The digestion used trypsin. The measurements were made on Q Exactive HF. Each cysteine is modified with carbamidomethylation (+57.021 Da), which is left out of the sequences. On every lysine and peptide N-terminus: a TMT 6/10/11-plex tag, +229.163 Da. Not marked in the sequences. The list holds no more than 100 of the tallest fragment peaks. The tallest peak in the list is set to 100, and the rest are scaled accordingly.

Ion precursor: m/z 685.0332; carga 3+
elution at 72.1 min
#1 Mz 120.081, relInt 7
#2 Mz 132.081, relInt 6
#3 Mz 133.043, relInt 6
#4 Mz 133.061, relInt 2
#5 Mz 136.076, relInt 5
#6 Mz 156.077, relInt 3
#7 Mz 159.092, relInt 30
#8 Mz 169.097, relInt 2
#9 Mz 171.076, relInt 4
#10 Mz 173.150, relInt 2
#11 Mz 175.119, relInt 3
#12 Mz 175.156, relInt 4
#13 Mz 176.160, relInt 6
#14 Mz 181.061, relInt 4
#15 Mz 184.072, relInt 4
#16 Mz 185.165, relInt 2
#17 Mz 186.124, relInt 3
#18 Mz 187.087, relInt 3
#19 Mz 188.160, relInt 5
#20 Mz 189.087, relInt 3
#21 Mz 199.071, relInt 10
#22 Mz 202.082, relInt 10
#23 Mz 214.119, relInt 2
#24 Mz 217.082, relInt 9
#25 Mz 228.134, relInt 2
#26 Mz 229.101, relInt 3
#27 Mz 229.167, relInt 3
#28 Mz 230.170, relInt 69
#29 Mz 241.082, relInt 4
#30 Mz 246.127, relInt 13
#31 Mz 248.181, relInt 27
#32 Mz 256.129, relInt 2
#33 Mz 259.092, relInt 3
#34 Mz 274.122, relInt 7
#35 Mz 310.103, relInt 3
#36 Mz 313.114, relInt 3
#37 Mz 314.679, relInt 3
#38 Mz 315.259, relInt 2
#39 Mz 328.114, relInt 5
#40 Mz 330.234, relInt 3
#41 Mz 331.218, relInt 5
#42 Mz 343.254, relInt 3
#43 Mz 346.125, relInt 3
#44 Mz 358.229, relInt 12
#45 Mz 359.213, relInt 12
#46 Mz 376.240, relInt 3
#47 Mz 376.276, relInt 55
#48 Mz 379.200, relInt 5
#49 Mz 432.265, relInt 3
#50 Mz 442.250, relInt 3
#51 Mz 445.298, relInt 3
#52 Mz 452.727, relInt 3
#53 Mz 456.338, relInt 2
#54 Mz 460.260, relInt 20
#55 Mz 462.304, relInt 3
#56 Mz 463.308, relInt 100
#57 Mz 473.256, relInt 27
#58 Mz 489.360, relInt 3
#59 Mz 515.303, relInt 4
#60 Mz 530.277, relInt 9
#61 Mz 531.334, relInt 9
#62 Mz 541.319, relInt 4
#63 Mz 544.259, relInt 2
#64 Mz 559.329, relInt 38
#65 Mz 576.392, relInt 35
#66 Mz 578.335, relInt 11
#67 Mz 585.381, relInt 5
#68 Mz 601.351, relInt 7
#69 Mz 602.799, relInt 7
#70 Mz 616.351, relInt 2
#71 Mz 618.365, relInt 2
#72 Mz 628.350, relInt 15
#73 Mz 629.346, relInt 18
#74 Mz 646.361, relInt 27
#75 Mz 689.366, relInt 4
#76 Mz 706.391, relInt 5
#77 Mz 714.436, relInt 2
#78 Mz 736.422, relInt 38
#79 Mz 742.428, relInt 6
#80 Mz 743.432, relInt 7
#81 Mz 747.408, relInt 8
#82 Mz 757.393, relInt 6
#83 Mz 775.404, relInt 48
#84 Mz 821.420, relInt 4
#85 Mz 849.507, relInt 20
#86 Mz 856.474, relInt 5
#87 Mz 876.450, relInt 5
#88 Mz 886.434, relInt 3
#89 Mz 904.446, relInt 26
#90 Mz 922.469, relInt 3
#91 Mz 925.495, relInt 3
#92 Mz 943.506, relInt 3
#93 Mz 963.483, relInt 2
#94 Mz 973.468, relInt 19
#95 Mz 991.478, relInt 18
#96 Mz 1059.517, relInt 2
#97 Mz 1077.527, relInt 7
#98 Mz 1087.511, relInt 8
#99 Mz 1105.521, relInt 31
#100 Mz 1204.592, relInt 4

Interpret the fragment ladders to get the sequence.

For the precursor at m/z 685.0332 in charge state 3+, the neutral mass is 2052.078 Da.

y series (read from the C-terminus; start 19.018, water plus a proton):
y1 376.276: +357.258 = K(+229.16)
y2 463.308: +87.032 = S
y3 576.392: +113.084 = L/I
y4 736.422: +160.030 = C(+57.02)
y5 849.507: +113.085 = L/I
Beyond the last y ion, up to the whole peptide (MH+): 1203.58 = a stretch that the mass alone does not identify

b ladder as read from the N-terminus, with a proton (1.007) as the base:
b1 359.213: +358.206 = E with the terminal +229.16
b2 460.260: +101.047 = T
b3 559.329: +99.069 = V
b4 646.361: +87.032 = S
b5 775.404: +129.043 = E
b6 904.446: +129.042 = E
b7 991.478: +87.032 = S
b8 1105.521: +114.043 = N
b9 1204.592: +99.071 = V

Match = ETVSEESNVLCLSK, mass (calc.) = 2052.081 Da. The mass differences alone cannot distinguish L from I.

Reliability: 99%
Identified fragments: 133.04 Imm-C(cam); 184.07 int. SN-H2O; 186.12 int. NV-CO; 189.09 int. SE-CO; 199.07 int. SE-H2O; 202.08 int. SN; 214.12 int. NV; 217.08 int. SE; 230.17 whole tag; 241.08 int. EE-H2O; 246.13 int. LC-CO; 259.09 int. EE; 274.12 int. LC; 328.11 int. SEE-H2O; 331.22 a1; 346.13 int. SEE; 359.21 b1; 376.28 y1; 432.27 a2; 442.25 b2-H2O; 445.30 y2-H2O; 460.26 b2; 463.31 y2; 531.33 a3; 541.32 b3-H2O; 559.33 b3; 576.39 y3; 618.37 a4; 628.35 b4-H2O; 646.36 b4; 736.42 y4; 747.41 a5; 757.39 b5-H2O; 775.40 b5; 849.51 y5; 876.45 a6; 886.43 b6-H2O; 904.45 b6; 963.48 a7; 973.47 b7-H2O; 991.48 b7; 1077.53 a8; 1087.51 b8-H2O; 1105.52 b8; 1204.59 b9